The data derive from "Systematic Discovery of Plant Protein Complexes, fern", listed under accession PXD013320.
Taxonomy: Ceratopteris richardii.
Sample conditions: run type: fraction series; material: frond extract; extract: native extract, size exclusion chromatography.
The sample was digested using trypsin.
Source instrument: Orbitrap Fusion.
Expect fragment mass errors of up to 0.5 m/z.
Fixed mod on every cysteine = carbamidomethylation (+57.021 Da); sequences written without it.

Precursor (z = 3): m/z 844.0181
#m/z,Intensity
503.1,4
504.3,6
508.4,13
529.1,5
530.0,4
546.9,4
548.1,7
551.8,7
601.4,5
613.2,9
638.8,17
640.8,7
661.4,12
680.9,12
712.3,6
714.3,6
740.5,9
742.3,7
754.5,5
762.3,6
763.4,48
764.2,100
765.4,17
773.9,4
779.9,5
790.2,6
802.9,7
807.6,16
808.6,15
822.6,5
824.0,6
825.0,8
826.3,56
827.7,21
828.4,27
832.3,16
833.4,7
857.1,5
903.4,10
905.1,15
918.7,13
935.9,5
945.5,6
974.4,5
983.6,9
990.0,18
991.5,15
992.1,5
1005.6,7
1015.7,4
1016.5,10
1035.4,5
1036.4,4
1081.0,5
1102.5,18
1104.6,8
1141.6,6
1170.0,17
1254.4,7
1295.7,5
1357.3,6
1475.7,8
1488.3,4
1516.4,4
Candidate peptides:
1. GSESTSSSQGGDSSSSSPQESAEAQR - 0.90
Modifications: none; Molecular formula: C94H152N32O50; Monoisotopic mass: 2529.0335 Da; Error: -0.4 ppm; Share of listed intensity explained: 14%; Cleavages seen: 6 of 25; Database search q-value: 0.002; Taxon: Ceratopteris richardii; Neutral mass: 2529.032 Da
Annotation:
1102.5	y10
638.8	y12 2+
991.5	y20 2+
918.7	y8
508.4	y9 2+
661.4	y6
551.8	y10 2+
1254.4	b14
1015.7	y9